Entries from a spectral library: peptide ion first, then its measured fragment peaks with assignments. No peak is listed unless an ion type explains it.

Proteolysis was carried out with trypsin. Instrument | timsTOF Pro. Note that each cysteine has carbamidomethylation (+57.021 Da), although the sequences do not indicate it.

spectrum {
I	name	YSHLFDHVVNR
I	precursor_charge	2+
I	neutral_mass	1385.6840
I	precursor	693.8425
mz	rel. int.	annotation
251.10	180	b2
338.18	130	internal-SHL
352.16	102	internal-DHV
370.15	271	b3-H2O
388.16	614	b3
388.22	92	y3
483.23	115	b4-H2O
501.24	180	b4
568.79	472	y9++
569.29	496	y9++ 13C
603.80	93	y10-NH3++
612.31	305	y10++
624.35	634	y5
648.31	59	b5
684.85	110	precursor-H2O++
722.36	91	y6-NH3
739.37	420	y6
763.35	67	b6
886.45	999	y7
900.39	87	b7
971.47	81	a8
981.44	82	b8-H2O
999.47	87	b8
999.53	625	y8
}
ID confidence: 99%

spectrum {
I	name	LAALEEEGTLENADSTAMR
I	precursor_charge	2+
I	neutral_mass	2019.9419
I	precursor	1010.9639
mz	rel. int.	annotation
385.20	399	internal-AALE
498.29	355	b5
565.26	521	y5
609.32	251	b6-H2O
627.32	164	b6
680.30	737	y6
751.33	440	y7
756.37	822	b7
813.38	767	b8
865.38	295	y8
896.43	167	b9-H2O
910.39	289	y17-NH3++
914.44	494	b9
918.90	366	y17++
994.43	549	y9
1001.97	260	precursor-H2O++
1002.45	748	precursor-NH3++
1027.53	882	b10
1107.50	440	y10
1156.58	224	b11
1208.57	450	y11
1265.57	999	y12
1324.62	273	b13-NH3
1341.64	188	b13
1652.72	229	y15
}
ID confidence: 99%

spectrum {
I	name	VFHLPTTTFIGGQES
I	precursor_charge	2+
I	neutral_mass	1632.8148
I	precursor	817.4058
mz	rel. int.	annotation
363.15	296	y3
384.20	931	b3
469.29	354	a4
497.28	999	b4
579.31	368	b10++
590.27	903	y6
720.32	401	y7-NH3
778.42	349	b7-H2O
796.42	266	b7
808.40	582	precursor-H2O++
939.43	299	y9
1044.54	875	b9
1157.63	464	b10
1214.65	280	b11
1232.60	274	y12-H2O
1399.74	277	b13
}
ID confidence: 99%

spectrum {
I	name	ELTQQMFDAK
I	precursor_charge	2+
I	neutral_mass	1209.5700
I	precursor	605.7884
mz	rel. int.	annotation
215.14	248	a2
243.13	313	b2
344.18	188	b3
358.17	176	internal-TQQ
394.14	770	internal-MFD
480.24	635	y4
522.20	152	internal-QMFD
600.30	146	b5
611.28	550	y5
713.33	150	b6-H2O
722.32	336	y6-NH3
739.33	958	y6
850.37	190	y7-NH3
867.39	999	y7
878.40	146	b7
968.46	290	y8
1081.53	157	y9
}
ID confidence: 99%